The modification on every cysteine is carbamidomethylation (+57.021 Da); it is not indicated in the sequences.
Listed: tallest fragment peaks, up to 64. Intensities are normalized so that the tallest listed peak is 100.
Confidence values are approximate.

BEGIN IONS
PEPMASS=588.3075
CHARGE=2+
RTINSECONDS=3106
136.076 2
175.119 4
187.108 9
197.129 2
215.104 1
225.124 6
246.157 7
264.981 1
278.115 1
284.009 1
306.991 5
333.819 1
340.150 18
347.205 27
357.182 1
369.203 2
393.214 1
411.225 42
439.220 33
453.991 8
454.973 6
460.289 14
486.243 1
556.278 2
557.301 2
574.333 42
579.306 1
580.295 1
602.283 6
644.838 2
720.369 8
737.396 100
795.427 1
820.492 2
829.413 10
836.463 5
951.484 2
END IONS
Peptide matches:
1) (pyro)-QLDVYNLTAR 99%
Modifications: cyclisation to pyroglutamate on the N-terminus; Chemical formula: C52H82N14O17; Error: +1.9 ppm; Share of listed intensity explained: 91%; Bond coverage: 8 of 9; Protein: Kinesin-like protein KIF3A (KIF3A, Q9Y496); Position in protein: 73-82; Taxon: Homo sapiens
Peaks accounted for: y6 at 737.396, a4 at 411.225, y5 at 574.333, b4 at 439.220, y3 at 347.205, b3 at 340.150, y4 at 460.289, b7 at 829.413, DV-28 internal at 187.108, y6-17 at 720.369, y2 at 246.157, b2 at 225.124, b5 at 602.283, y7 at 836.463, y1 at 175.119, a2 at 197.129, y6^2 at 369.203, imm. Y at 136.076, y8 at 951.484, y5-17 at 557.301, YN internal at 278.115, p-18^2 at 579.306, DV internal at 215.104

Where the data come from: Biological source: Homo sapiens. For digestion, trypsin was used. Fragmentation type: HCD.